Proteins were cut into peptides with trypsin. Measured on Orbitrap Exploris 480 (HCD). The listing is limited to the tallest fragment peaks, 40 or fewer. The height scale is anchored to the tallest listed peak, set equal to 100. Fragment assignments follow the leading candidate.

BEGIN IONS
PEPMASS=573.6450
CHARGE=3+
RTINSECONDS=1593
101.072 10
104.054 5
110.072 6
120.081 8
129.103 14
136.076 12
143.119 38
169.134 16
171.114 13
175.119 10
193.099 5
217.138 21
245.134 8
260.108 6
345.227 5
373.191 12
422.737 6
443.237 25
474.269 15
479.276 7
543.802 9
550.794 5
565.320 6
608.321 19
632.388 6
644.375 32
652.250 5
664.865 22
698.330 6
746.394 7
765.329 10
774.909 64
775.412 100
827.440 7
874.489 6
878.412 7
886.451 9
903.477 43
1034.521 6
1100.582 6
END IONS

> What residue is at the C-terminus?
R (arginine).

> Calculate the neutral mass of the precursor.
1717.913 Da [(m/z − 1.00728) × 3].

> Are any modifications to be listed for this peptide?
No.

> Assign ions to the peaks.
175.119: y1
632.388: y5
422.737: y7++
479.276: y8++
543.802: y9++
608.321: y10++
664.865: y11++
746.394: y12++
774.909: y13++
171.114: b2
827.440: y7-NH3
373.191: b4-H2O
143.119: a2
136.076: imm. Y

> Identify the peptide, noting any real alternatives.
* AVGYLEELPDVTTRR [very high]
Probable co-eluting peptide: LMQMAVELGR, charge 2, m/z 574.30; its peaks: b2 245.134, y3 345.227, y4 474.269, y6 644.375, y7 775.412, y8 903.477, y9 1034.521